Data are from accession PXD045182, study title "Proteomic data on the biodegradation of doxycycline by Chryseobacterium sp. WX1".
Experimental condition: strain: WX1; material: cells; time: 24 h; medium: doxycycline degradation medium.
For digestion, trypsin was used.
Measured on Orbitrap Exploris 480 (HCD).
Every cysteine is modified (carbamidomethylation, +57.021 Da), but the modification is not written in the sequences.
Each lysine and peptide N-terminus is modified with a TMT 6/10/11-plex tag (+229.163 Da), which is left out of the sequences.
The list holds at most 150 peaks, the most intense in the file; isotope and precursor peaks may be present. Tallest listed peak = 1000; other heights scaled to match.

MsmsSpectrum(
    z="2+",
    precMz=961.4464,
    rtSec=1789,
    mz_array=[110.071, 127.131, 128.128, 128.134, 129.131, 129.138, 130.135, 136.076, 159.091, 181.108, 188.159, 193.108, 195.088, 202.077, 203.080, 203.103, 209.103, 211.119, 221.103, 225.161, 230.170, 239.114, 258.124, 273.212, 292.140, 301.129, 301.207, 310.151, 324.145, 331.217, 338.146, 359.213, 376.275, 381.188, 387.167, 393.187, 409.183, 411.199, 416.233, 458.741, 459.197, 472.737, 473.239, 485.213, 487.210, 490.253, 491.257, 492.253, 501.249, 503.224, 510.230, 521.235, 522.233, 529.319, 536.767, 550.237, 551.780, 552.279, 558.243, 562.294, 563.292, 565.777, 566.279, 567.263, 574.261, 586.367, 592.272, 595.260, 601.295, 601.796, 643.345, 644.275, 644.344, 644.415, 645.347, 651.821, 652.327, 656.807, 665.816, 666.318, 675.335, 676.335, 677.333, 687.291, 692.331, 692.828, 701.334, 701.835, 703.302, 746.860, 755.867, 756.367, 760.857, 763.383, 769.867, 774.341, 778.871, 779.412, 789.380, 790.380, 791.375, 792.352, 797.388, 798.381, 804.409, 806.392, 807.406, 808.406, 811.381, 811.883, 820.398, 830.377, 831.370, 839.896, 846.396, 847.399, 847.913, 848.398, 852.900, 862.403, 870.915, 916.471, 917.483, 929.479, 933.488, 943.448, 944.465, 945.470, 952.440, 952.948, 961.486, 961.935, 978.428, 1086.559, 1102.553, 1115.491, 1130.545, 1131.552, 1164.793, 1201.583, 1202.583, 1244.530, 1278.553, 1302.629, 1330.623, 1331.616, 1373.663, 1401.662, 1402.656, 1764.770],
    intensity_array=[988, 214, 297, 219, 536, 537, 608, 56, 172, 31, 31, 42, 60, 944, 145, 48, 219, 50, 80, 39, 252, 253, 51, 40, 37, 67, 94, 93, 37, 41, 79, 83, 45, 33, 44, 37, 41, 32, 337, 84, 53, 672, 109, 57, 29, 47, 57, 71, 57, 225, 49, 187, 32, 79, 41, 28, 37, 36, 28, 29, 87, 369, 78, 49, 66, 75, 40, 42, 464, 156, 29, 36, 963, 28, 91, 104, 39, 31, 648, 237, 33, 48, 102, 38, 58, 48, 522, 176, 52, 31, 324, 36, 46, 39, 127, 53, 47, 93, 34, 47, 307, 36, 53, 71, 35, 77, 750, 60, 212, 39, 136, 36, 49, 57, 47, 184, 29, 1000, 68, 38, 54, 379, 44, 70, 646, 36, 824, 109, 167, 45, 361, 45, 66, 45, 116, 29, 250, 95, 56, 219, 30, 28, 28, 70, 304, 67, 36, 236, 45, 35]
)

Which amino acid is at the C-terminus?
Tyrosine (Y)

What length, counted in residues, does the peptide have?
The peptide has 14 residues.

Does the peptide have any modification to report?
Negative.

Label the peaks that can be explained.
mz,ion
521.24,y4
592.27,y5
792.35,y7
978.43,y8
1115.49,y9
558.24,y9^2+
1278.55,y10
301.21,b1
416.23,b2
529.32,b3
644.34,b4
807.41,b5
944.47,b6
1130.55,b7
565.78,b7^2+
1201.58,b8
601.30,b8^2+
1330.62,b9
665.82,b9^2+
1401.66,b10
701.33,b10^2+
769.87,b11^2+
870.92,b13^2+
503.22,y4-18
574.26,y5-18
703.30,y6-18
774.34,y7-18
656.81,b9-18^2+
692.33,b10-18^2+
760.86,b11-18^2+
811.38,b12-18^2+
273.21,a1
779.41,a5
916.47,a6
1102.55,a7
1302.63,a9
1373.66,a10
952.44,precursor-18^2+
181.11,internal-AH-28
203.10,internal-TT
209.10,internal-AH
211.12,internal-HT-28
221.10,internal-HT-18
239.11,internal-HT
258.12,internal-WA
292.14,internal-AHT-18
301.13,internal-YH
310.15,internal-AHT
324.15,internal-HW
338.15,internal-EAH
387.17,internal-WAE
409.18,internal-AEAH
411.20,internal-AHTT
487.21,internal-YHW
110.07,immonium H
136.08,immonium Y
159.09,immonium W
230.17,tag ion
127.13,reporter
128.13,reporter
128.13,reporter
129.13,reporter
129.14,reporter
130.14,reporter
522.23,y4 isotope
566.28,b7^2+ isotope
601.80,b8^2+ isotope
645.35,b4 isotope
666.32,b9^2+ isotope
692.83,b10-18^2+ isotope
701.84,b10^2+ isotope
808.41,b5 isotope
811.88,b12-18^2+ isotope
945.47,b6 isotope
952.95,precursor-18^2+ isotope
1131.55,b7 isotope
1202.58,b8 isotope
1331.62,b9 isotope
1402.66,b10 isotope

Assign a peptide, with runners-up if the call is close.
ADIDYHWAEAHTTY (near certain, 99%)